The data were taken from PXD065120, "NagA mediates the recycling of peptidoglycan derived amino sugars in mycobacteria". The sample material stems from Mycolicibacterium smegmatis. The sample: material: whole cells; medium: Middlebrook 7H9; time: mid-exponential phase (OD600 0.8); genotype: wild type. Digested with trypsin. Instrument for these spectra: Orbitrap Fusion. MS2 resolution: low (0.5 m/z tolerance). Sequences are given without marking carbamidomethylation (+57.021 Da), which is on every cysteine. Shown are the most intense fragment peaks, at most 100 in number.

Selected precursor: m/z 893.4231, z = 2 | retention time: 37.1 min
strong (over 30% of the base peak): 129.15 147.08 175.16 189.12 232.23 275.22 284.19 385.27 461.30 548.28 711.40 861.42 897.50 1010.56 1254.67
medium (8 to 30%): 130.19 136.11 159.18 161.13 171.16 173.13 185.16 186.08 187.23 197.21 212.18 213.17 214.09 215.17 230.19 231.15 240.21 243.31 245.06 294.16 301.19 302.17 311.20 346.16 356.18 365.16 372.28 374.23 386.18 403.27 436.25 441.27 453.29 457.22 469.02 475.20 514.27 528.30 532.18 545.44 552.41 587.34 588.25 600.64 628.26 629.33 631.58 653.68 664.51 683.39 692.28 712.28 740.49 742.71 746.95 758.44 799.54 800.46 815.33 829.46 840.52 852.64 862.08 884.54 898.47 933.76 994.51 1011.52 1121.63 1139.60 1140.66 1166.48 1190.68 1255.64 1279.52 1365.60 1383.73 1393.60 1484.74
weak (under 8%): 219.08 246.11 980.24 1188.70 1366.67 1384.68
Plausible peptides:
- TSLTEDEIGEYSGEKK (very strong, 99%)
Mods: none | Molecular formula: C75H120N18O32 | Error: +0.0 ppm | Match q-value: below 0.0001 | Stretches of unproven order: T1-S2, G13-E14
Fragment ions: {"y1": 147.08, "y2": 275.22, "y4": 461.30, "y5": 548.28, "y6": 711.40, "y7": 840.52, "y8": 897.50, "y9": 1010.56, "y10": 1139.60, "y11": 1254.67, "y12": 1383.73, "y13": 1484.74, "y14++": 799.54, "b2": 189.12, "b3": 302.17, "b4": 403.27, "b5": 532.18, "y1-H2O": 129.15, "b2-H2O": 171.16, "b3-H2O": 284.19, "b4-H2O": 385.27, "b5-H2O": 514.27, "b7-H2O": 758.44, "a2": 161.13, "parent-H2O++": 884.54, "immonium Y": 136.11, "y6 isotope": 712.28, "y8 isotope": 898.47, "y9 isotope": 1011.52, "y10 isotope": 1140.66, "y11 isotope": 1255.64, "y12 isotope": 1384.68}